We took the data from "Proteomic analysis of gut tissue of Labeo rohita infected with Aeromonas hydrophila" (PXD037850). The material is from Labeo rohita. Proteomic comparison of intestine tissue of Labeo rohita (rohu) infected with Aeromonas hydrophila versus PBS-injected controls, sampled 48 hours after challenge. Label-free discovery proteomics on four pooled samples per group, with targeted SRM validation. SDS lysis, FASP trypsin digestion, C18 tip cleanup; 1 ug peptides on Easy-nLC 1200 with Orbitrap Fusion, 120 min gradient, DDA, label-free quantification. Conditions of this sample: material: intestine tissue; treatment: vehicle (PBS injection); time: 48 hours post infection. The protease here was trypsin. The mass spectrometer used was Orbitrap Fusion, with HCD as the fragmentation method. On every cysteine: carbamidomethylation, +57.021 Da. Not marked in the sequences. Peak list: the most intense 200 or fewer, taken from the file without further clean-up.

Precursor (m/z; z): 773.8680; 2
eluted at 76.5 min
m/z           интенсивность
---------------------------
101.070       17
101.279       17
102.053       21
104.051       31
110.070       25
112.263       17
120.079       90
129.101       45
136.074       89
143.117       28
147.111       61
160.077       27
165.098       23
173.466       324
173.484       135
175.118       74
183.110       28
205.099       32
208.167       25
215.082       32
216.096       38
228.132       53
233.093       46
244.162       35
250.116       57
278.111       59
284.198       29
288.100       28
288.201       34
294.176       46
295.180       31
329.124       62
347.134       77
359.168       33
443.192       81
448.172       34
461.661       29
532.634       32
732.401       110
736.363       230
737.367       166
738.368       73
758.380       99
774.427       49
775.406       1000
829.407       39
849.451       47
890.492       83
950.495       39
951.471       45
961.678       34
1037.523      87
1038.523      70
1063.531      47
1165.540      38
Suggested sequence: MTNYSTIPVMDFK (99%)
Mods: none
Molecular formula: C69H107N15O21S2
Calculated mass: 1545.7207 Da
Precursor error: +0.5 ppm
Intensity explained: 33%
Backbone bonds with an ion: 8 of 12
Observed mass: 1545.721 Da
Interpreted peaks: 104.051 (imm. M) | 120.079 (imm. F) | 129.101 (y1-H2O) | 136.074 (imm. Y) | 147.111 (y1) | 205.099 (a2) | 215.082 (b2-H2O) | 233.093 (b2) | 294.176 (y2) | 329.124 (b3-H2O) | 347.134 (b3) | 443.192 (PVMD internal) | 736.363 (y6) | 737.367 (y6 isotope) | 738.368 (y6 2nd isotope) | 849.451 (y7) | 950.495 (y8) | 1037.523 (y9) | 1038.523 (y9 isotope)